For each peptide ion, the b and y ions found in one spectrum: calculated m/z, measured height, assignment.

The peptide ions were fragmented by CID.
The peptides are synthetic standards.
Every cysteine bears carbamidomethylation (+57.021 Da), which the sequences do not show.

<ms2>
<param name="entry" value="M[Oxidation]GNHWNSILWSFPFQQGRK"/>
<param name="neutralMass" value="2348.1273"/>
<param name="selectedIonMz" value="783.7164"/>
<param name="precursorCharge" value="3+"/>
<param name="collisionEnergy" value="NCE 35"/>
<mzs>308.680 319.107 360.235 378.648 382.214 422.164 430.741 456.166 478.706 488.294 504.275 535.248 547.791 616.353 628.287 640.830 642.245 671.803 697.372 753.914 756.288 763.421 793.864 797.430 843.320 854.452 860.474 867.398 931.428 947.492 956.404 995.457 1007.542 1016.021 1023.968 1069.488 1073.042 1094.574 1102.018 1255.568 1280.653 1342.600 1393.738 1489.668</mzs>
<intensities>0.01 0.03 0.05 0.03 0.03 0.05 0.20 0.06 0.03 0.08 0.15 0.08 0.06 0.09 0.14 0.18 0.10 0.19 0.22 0.59 0.82 0.80 0.05 0.06 0.13 0.18 1.00 0.08 0.09 0.28 0.22 0.09 0.19 0.27 0.05 0.38 0.05 0.22 0.09 0.04 0.10 0.04 0.04 0.04</intensities>
<ann>"y5++" "b3" "y3" "b6++" "y6++" "b7++" "y7++" "b4" "b8++" "y4" "y8++" "b9++" "y9++" "y5" "b10++" "y10++" "b5" "b11++" "y11++" "y12++" "b6" "y6" "b13++" "y13++" "b7" "y14++" "y7" "b14++" "b15++" "y15++" "b8" "b16++" "y8" "y16++" "b17++" "b9" "y17++" "y9" "b18++" "b10" "y10" "b11" "y11" "b12"</ann>
</ms2>

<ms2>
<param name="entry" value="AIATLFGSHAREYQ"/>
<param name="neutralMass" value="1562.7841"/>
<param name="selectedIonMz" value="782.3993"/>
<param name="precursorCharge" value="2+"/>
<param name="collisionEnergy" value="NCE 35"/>
<mzs>256.166 310.140 357.213 470.297 547.754 563.312 595.283 604.296 617.366 627.833 654.820 666.321 674.387 690.339 709.365 746.881 761.419 803.379 890.411 898.478 947.433 969.515 1094.501 1125.616 1207.585 1254.659 1308.633 1379.670 1417.722</mzs>
<intensities>0.01 0.04 0.07 0.05 0.08 0.08 0.17 0.10 0.07 0.38 0.28 0.25 0.03 0.45 1.00 0.04 0.03 0.22 0.19 0.12 0.78 0.13 0.70 0.11 0.13 0.08 0.06 0.04 0.05</intensities>
<ann>"b3" "y2" "b4" "b5" "y9++" "b11++" "y4" "y10++" "b6" "b12++" "y11++" "y5" "b7" "y12++" "b13++" "y13++" "b8" "y6" "y7" "b9" "y8" "b10" "y9" "b11" "y10" "b12" "y11" "y12" "b13"</ann>
</ms2>

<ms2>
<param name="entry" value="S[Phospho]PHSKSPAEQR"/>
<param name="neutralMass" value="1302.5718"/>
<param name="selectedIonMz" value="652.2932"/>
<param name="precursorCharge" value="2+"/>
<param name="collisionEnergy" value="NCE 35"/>
<mzs>303.178 402.117 432.220 451.738 503.257 520.268 568.794 600.310 617.244 687.342 815.437 902.469 1001.409</mzs>
<intensities>0.09 0.01 0.01 0.02 0.02 1.00 0.64 0.08 0.02 0.09 0.05 0.22 0.02</intensities>
<ann>"y2" "b3" "y3" "y8++" "y4" "y9++" "y10++" "y5" "b5" "y6" "y7" "y8" "b9"</ann>
</ms2>

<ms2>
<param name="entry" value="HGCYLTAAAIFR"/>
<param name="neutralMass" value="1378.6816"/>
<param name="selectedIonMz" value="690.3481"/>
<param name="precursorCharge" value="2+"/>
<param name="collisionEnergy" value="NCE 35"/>
<mzs>195.088 322.187 355.118 435.271 437.697 473.216 506.309 518.182 577.346 593.308 603.292 621.819 631.266 648.383 732.313 749.430 803.350 862.515 874.388 945.425 1025.578 1058.509 1185.609 1205.577 1242.630</mzs>
<intensities>0.06 0.06 0.11 0.07 0.03 0.01 0.15 0.18 0.23 0.01 0.08 0.01 0.38 0.35 0.12 0.74 0.10 0.55 0.12 0.13 0.76 0.14 1.00 0.08 0.79</intensities>
<ann>"b2" "y2" "b3" "y3" "b8++" "b9++" "y4" "b4" "y5" "y10++" "b11++" "y11++" "b5" "y6" "b6" "y7" "b7" "y8" "b8" "b9" "y9" "b10" "y10" "b11" "y11"</ann>
</ms2>

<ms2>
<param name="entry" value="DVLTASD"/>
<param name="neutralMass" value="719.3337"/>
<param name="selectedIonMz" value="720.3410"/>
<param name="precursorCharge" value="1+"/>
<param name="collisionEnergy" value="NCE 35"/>
<mzs>215.103 221.077 328.187 393.162 429.234 500.271 506.246 587.304 605.314</mzs>
<intensities>0.01 0.02 0.05 0.18 0.24 0.56 0.18 1.00 0.05</intensities>
<ann>"b2" "y2" "b3" "y4" "b4" "b5" "y5" "b6" "y6"</ann>
</ms2>

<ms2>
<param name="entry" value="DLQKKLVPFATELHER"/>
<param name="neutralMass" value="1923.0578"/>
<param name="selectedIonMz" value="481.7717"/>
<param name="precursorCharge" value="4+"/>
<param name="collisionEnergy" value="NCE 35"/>
<mzs>175.119 221.114 229.118 277.656 304.162 342.177 357.177 363.729 367.189 392.701 400.212 413.263 414.580 428.220 441.220 461.790 501.754 523.303 535.324 540.975 550.280 554.305 565.990 570.842 583.989 599.814 613.367 656.356 683.347 685.888 720.404 726.451 742.430 784.395 825.519 855.432 1002.500</mzs>
<intensities>0.02 0.06 0.06 0.17 0.05 0.02 0.03 0.02 1.00 0.04 0.12 0.30 0.02 0.11 0.11 0.02 0.14 0.04 0.02 0.13 0.96 0.07 0.06 0.03 0.02 0.04 0.04 0.01 0.04 0.13 0.02 0.02 0.02 0.05 0.19 0.08 0.02</intensities>
<ann>"y1" "y3++" "b2" "y4++" "y2" "y5++" "b3" "b6++" "y9+++" "y6++" "y10+++" "b7++" "b11+++" "y7++" "y3" "b8++" "y8++" "y13+++" "b9++" "b14+++" "y9++" "y4" "y14+++" "b10++" "b15+++" "y10++" "b5" "y11++" "y5" "b12++" "y12++" "b6" "b13++" "y6" "b7" "y7" "y8"</ann>
</ms2>

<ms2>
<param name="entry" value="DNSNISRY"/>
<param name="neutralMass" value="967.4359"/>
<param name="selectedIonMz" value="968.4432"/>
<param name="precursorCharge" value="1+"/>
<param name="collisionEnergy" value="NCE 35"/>
<mzs>431.152 538.298 544.236 652.341 739.373 787.369 853.416</mzs>
<intensities>0.01 0.01 0.04 0.01 0.03 0.07 1.00</intensities>
<ann>"b4" "y4" "b5" "y5" "y6" "b7" "y7"</ann>
</ms2>

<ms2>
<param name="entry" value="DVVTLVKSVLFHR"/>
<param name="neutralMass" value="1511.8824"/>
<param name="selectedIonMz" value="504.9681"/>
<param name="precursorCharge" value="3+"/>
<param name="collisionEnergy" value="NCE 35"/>
<mzs>175.119 215.103 286.669 312.178 314.171 379.719 415.219 443.767 459.246 471.287 493.301 528.303 549.843 572.330 600.367 601.363 627.371 649.901 669.893 699.435 758.431 842.498 941.567</mzs>
<intensities>0.02 0.14 0.03 0.03 0.04 0.01 0.05 0.10 0.12 0.01 0.06 0.01 0.09 0.09 0.49 0.08 0.03 1.00 0.02 0.02 0.02 0.02 0.02</intensities>
<ann>"y1" "b2" "y4++" "y2" "b3" "y6++" "b4" "y7++" "y3" "b9++" "y8++" "b5" "y9++" "y4" "y10++" "b11++" "b6" "y11++" "b12++" "y12++" "y6" "b8" "b9"</ann>
</ms2>

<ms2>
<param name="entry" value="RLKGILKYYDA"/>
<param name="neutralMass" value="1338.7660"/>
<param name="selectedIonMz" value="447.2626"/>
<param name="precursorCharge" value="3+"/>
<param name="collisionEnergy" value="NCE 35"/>
<mzs>199.647 205.082 228.158 270.192 284.700 330.155 341.242 368.145 386.697 398.287 405.290 455.309 471.750 486.821 531.209 535.798 568.393 592.340 625.866 659.304 681.477 772.388 809.572 942.493</mzs>
<intensities>0.02 0.13 0.06 0.52 0.17 0.04 0.17 0.04 0.06 0.41 0.19 0.07 0.04 0.24 0.13 0.11 0.74 0.06 1.00 0.22 0.07 0.30 0.04 0.02</intensities>
<ann>"b3++" "y2" "b4++" "b2" "b5++" "y5++" "b6++" "y3" "y6++" "b3" "b7++" "b4" "y8++" "b8++" "y4" "y9++" "b5" "y10++" "b10++" "y5" "b6" "y6" "b7" "y8"</ann>
</ms2>